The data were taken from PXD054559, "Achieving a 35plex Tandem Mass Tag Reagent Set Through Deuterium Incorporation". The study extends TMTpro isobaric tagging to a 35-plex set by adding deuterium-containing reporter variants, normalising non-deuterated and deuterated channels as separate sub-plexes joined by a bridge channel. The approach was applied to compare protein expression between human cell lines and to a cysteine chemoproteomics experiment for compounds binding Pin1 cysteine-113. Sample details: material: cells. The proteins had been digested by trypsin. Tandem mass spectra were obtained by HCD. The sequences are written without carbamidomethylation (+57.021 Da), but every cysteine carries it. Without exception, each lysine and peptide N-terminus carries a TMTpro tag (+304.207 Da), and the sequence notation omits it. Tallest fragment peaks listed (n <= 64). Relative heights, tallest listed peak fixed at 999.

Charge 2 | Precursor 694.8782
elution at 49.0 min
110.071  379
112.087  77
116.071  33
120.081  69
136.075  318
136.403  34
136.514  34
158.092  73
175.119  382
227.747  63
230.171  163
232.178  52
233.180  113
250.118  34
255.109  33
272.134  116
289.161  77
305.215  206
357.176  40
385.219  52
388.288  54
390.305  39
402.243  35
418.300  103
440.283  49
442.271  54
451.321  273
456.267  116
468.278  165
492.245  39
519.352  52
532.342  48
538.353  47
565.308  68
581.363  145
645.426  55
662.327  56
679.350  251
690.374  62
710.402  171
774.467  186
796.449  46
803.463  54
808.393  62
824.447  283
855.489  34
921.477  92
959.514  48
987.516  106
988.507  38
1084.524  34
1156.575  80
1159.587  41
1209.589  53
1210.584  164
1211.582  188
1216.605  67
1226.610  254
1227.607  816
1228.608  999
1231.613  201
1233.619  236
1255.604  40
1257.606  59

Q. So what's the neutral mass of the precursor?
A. 1387.742 Da, i.e. (m/z − 1.00728) × 2.

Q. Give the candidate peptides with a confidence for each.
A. YLENYLNR
Match probability: 0.99

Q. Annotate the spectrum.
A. 112.087 is immonium R-NH3; 136.075 is immonium Y; 158.092 is y1-NH3; 175.119 is y1; 272.134 is y2-NH3; 289.161 is y2; 305.215 is tag ion; 357.176 is int LEN; 385.219 is y3-NH3; 402.243 is y3; 440.283 is a1; 468.278 is b1; 565.308 is y4; 581.363 is b2; 662.327 is y5-NH3; 679.350 is y5; 710.402 is b3; 796.449 is a4; 808.393 is y6; 824.447 is b4; 921.477 is y7; 959.514 is a5; 987.516 is b5

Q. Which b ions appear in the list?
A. b1, b2, b3, b4 and b5.

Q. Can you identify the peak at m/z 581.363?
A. The signal at m/z 581.363 is annotated b2: the first 2 residues (YL), charge 1+.

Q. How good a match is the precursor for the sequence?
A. The theoretical value, m/z 694.8783, yields a relative error of -0.1 ppm.